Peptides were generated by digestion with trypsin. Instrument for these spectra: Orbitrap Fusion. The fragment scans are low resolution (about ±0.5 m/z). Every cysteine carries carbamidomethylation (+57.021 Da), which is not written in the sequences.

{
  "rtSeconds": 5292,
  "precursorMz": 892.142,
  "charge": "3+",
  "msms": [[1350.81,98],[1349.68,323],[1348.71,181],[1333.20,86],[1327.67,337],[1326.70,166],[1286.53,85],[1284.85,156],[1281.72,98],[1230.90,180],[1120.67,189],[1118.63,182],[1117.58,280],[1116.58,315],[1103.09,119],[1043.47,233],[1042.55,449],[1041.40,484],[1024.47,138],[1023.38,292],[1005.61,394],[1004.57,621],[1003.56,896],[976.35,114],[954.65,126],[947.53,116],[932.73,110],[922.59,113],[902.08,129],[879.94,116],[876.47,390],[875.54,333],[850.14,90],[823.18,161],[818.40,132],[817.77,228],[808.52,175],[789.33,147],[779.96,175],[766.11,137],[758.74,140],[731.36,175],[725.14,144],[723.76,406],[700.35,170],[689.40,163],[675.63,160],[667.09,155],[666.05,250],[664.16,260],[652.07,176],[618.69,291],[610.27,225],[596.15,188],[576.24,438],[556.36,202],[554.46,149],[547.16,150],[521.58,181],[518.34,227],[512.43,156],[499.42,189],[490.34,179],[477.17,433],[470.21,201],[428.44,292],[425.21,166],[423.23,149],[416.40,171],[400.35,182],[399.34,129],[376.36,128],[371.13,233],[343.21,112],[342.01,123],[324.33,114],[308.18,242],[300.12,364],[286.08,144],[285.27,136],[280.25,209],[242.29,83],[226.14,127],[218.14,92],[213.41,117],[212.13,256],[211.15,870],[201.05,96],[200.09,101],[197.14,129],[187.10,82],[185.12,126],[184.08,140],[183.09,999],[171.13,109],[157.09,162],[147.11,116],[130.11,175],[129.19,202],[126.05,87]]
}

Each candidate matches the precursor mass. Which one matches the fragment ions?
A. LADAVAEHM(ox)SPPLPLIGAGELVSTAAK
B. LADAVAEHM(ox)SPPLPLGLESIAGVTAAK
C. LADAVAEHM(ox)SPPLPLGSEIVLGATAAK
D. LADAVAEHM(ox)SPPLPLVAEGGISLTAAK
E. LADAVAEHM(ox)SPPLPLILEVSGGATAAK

The peptide is LADAVAEHM(ox)SPPLPLIGAGELVSTAAK (A). b and y ions matched to peaks: 24 for A, 19 for B, 20 for C, 19 for D and 20 for E.

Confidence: 99%
Assigned peaks: 147.11: y1; 218.14: y2; 477.17: y5; 576.24: y6; 689.40: y7; 818.40: y8; 875.54: y9; 1003.56: y11; 1116.58: y12; 1326.70: y14; 664.16: y14++; 817.77: y17++; 1103.09: y22++; 300.12: b3; 371.13: b4; 470.21: b5; 1041.40: b10; 1348.71: b13; 723.76: b14++; 779.96: b15++; 200.09: y2-H2O; 789.33: b8-H2O; 1023.38: b10-H2O; 157.09: a2; 1004.57: y11 M+1; 1024.47: b10-H2O M+1; 1117.58: y12 M+1